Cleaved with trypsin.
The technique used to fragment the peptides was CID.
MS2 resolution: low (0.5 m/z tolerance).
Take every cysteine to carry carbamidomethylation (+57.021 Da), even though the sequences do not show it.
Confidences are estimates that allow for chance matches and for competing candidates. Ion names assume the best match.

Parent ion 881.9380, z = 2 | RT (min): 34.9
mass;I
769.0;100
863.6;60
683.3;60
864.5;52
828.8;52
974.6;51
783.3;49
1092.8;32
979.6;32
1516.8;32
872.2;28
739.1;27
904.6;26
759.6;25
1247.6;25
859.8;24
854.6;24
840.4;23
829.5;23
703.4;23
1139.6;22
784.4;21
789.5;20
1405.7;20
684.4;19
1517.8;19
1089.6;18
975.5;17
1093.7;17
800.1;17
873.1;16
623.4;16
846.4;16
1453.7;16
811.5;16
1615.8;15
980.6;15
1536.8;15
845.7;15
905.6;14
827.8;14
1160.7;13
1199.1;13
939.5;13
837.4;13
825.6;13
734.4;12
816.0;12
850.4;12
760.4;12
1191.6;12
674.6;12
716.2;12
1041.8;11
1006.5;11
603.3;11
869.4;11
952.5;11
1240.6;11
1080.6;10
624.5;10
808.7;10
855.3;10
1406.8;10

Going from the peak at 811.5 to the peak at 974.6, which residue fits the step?
The spacing of 163.1 matches tyrosine (Y), whose residue mass is 163.1.

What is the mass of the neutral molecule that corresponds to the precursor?
The value is 1761.861 Da, the product of (m/z − 1.00728) and 2.

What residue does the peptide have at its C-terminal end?
Lysine, K.

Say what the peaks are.
683.3 (y5), 811.5 (y6), 974.6 (y7), 1089.6 (y8), 1160.7 (y9), 1247.6 (y10), 1405.7 (y12), 703.4 (y12^2+), 1536.8 (y13), 769.0 (y13^2+), 825.6 (y14^2+), 603.3 (b6), 789.5 (b8), 952.5 (b9), 1080.6 (b10), 1453.7 (b13), 684.4 (y5 isotope), 975.5 (y7 isotope), 1406.8 (y12 isotope)

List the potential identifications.
LIMGTSADYKPFEYK (0.99)